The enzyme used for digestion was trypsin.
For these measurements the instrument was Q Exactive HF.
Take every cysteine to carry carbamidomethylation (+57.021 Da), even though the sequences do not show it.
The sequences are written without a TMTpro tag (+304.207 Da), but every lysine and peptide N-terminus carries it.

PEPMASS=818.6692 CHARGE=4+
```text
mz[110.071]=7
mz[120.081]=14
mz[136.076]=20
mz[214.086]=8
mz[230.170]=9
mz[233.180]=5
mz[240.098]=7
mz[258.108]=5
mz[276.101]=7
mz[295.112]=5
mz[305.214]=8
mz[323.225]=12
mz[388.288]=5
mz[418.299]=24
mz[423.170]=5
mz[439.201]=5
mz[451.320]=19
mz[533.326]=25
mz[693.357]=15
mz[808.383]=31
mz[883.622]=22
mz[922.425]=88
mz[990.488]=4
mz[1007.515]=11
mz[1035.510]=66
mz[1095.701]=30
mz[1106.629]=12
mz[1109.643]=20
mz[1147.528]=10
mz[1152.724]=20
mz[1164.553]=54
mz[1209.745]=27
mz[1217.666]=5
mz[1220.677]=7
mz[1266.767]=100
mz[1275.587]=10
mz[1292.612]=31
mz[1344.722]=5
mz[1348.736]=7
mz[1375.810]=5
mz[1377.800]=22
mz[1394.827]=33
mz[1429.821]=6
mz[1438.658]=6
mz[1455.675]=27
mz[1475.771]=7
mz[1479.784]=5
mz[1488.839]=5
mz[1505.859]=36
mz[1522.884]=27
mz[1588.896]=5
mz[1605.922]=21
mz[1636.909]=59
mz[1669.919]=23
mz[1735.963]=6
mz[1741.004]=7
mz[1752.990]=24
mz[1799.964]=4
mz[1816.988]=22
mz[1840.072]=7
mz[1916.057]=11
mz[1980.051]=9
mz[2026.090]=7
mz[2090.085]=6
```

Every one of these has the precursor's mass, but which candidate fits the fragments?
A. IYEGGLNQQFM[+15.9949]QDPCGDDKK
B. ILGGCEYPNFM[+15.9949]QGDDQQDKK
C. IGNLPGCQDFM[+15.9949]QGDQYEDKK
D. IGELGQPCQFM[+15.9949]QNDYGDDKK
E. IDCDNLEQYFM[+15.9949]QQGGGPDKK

E

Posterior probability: 99%
Peaks accounted for: imm. F = 120.08, imm. Y = 136.08, internal-EQ-18 = 240.10, internal-EQ = 258.11, internal-M[+15.9949]Q = 276.10, internal-FM[+15.9949] = 295.11, whole tag = 305.21, b1 = 418.30, internal-FM[+15.9949]Q = 423.17, internal-QYF = 439.20, y1 = 451.32, b2 = 533.33, b3 = 693.36, b4 = 808.38, y2 = 883.62, b5 = 922.43, a6 = 1007.52, b6 = 1035.51, y4 = 1095.70, b7-17 = 1147.53, y5 = 1152.72, b7 = 1164.55, y6 = 1209.75, y7 = 1266.77, b8-17 = 1275.59, b8 = 1292.61, y8-17 = 1377.80, y8 = 1394.83, b9-17 = 1438.66, b9 = 1455.68, y9-17 = 1505.86, y9 = 1522.88, y10-64 = 1605.92, y10 = 1669.92, y11-64 = 1752.99, y11-17 = 1799.96, y11 = 1816.99, y12-64 = 1916.06, y12 = 1980.05, y13-18 = 2090.09